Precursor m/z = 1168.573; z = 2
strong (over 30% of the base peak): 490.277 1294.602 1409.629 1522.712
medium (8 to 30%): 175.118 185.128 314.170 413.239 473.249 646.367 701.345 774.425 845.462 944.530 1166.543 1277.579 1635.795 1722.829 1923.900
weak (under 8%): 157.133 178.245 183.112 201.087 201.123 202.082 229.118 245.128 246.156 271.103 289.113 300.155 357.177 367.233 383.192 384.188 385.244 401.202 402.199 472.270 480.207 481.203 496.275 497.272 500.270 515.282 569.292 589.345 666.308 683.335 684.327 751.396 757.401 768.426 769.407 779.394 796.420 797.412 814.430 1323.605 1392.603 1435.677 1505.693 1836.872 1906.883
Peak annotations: a2 = 157.133, y1 = 175.118, internal-SI-H2O = 183.112, b2 = 185.128, internal-AE = 201.087, internal-SI = 201.123, internal-SN = 202.082, internal-EV = 229.118, internal-PF = 245.128, y2 = 246.156, internal-SNS-H2O = 271.103, internal-SNS = 289.113, internal-AEV = 300.155, b3 = 314.170, internal-IDQ = 357.177, a4 = 385.244, internal-SNSI = 402.199, b4 = 413.239, y4-NH3 = 473.249, y4 = 490.277, b5 = 500.270, y5 = 589.345, y6 = 646.367, b7-H2O = 683.335, b7 = 701.345, y7-NH3 = 757.401, y7 = 774.425, b8-H2O = 796.420, b8 = 814.430, y8 = 845.462, y9 = 944.530, y10 = 1166.543, y11-NH3 = 1277.579, y11 = 1294.602, b12 = 1392.603, y12 = 1409.629, y13-NH3 = 1505.693, y13 = 1522.712, y14 = 1635.795, y15 = 1722.829, y16 = 1836.872, y17-NH3 = 1906.883, y17 = 1923.900
Candidate sequences:
1. LAEVSNSIIDQC(+119.00)VAQGVPFAR, 90%
Chemical formula: C99H162N28O33S2; Calculated mass: 2335.1301 Da; Share of listed intensity explained: 88%; Protein: succinate dehydrogenase (sdhA, A0A0S3UKA6); Location: 118-138; Organism: Prevotella intermedia; Measured neutral mass: 2335.131 Da; Order not fixed by the main ion series: L1-A2, P18-F19

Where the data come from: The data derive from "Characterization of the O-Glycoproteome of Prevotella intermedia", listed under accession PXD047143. Species sampled: Prevotella intermedia ATCC 25611 = DSM 20706. Experimental condition: strain: ATCC 25611. The enzyme used for digestion was trypsin. The data come from Orbitrap Fusion Lumos.